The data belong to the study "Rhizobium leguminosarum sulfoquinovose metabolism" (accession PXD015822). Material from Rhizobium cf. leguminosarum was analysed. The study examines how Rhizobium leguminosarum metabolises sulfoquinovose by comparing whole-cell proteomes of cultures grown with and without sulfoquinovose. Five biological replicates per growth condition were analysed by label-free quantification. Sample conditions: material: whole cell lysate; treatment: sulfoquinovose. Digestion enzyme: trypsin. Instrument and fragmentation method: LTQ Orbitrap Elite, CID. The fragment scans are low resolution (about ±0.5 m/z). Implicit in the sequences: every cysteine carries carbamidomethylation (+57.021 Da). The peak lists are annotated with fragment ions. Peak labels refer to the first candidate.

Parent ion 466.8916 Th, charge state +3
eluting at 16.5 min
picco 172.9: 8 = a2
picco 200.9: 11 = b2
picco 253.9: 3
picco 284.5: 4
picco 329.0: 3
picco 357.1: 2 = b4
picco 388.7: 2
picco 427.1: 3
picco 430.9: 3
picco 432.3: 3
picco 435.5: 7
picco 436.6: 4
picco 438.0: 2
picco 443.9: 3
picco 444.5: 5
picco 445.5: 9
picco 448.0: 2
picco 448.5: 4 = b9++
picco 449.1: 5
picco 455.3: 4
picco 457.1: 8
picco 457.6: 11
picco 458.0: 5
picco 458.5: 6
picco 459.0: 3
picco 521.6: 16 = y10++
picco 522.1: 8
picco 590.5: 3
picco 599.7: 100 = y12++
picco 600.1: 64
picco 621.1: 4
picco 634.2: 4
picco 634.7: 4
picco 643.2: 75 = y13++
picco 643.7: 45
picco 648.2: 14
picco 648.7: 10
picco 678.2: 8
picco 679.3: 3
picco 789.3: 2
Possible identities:
#1 ISGVTGHDEGQNGK	0.90
Modifications: none
Elemental formula: C56H91N19O23
Explained intensity: 45%
Backbone bonds with an ion: 4 of 13
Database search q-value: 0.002
Protein: Pyrophosphate--fructose 6-phosphate 1-phosphotransferase (pfp, A0A7Y2W6N2)
Neutral mass: 1397.653 Da